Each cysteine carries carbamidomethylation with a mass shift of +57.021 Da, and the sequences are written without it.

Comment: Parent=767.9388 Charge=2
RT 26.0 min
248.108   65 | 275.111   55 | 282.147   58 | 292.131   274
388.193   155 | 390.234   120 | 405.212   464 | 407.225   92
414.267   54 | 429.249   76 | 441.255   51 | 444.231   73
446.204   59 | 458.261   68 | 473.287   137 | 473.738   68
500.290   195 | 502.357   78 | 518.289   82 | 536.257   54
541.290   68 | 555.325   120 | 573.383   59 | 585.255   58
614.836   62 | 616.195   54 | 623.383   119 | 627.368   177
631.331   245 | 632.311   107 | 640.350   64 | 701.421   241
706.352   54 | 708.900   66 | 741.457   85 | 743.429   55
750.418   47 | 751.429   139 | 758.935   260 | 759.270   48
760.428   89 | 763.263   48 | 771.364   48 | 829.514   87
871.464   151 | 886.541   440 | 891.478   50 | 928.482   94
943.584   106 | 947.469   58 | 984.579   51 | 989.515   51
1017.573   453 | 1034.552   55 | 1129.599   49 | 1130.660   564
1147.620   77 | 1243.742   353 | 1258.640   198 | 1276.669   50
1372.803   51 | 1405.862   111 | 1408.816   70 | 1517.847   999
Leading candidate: QYLIMGKEALQIK
Conf.: confident
Calculated monoisotopic mass: 1533.8589 Da | Intensity explained: 51% | Bonds covered: 8 of 12 | From protein: Complement C5 (C5, P01031) | Position in protein: 1616-1628 | Protein's organism: Homo sapiens | Precursor neutral mass: 1533.863 Da
Peak identities: y(6) (701.421), y(7) (829.514), y(8) (886.541), y(9) (1017.573), y(10) (1130.660), y(11) (1243.742), b(2) (292.131), b(3) (405.212), b(4) (518.289), b(6) (706.352), b(9) (1034.552), b(10) (1147.620), b(3)-NH3 (388.193), b(4)-H2O (500.290), b(5)-H2O (631.331), b(5)-NH3 (632.311), b(8)-NH3(2+) (473.738), b(10)-H2O (1129.599), b(11)-NH3 (1258.640), parent-H2O(2+) (758.935), internal MGKE (446.204)

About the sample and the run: Organism: Homo sapiens. Digestion was done with trypsin. Instrument used: maXis.